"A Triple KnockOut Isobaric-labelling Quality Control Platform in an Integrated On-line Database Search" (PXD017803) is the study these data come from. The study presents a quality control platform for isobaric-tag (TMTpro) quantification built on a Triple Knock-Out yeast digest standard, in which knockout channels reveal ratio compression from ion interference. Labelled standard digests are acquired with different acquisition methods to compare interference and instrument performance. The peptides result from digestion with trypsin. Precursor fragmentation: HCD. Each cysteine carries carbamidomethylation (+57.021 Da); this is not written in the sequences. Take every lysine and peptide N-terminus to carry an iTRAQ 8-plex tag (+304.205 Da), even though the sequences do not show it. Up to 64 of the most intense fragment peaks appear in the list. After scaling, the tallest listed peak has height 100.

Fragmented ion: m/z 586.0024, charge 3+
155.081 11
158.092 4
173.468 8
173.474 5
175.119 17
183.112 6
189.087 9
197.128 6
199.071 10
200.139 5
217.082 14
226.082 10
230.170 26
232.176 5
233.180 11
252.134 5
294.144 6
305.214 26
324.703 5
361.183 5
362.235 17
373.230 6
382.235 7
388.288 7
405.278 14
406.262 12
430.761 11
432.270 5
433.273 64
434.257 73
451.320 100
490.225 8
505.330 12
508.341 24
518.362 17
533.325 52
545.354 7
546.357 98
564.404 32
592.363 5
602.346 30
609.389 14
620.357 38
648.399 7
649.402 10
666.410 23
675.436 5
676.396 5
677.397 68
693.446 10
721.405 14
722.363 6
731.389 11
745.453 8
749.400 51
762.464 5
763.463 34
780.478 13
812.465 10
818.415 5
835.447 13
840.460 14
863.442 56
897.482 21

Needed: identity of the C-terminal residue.
K (lysine).

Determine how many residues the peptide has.
Peptide length = 10 residues.

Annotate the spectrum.
189.087 (int SE-28) | 199.071 (int SE-18) | 217.082 (int SE) | 305.214 (whole tag) | 406.262 (a1) | 434.257 (b1) | 451.320 (y1) | 505.330 (a2) | 533.325 (b2) | 564.404 (y2) | 592.363 (a3) | 602.346 (b3-18) | 620.357 (b3) | 675.436 (y3-18) | 693.446 (y3) | 721.405 (a4) | 731.389 (b4-18) | 749.400 (b4) | 762.464 (y4-18) | 780.478 (y4) | 835.447 (a5) | 863.442 (b5)

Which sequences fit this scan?
- EVSENLSEIK 99%

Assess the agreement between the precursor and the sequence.
Computed m/z 586.0031, giving -1.2 ppm error.

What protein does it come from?
Ribosomal RNA-processing protein 15 (RRP15, Q06511), residues 211 to 220.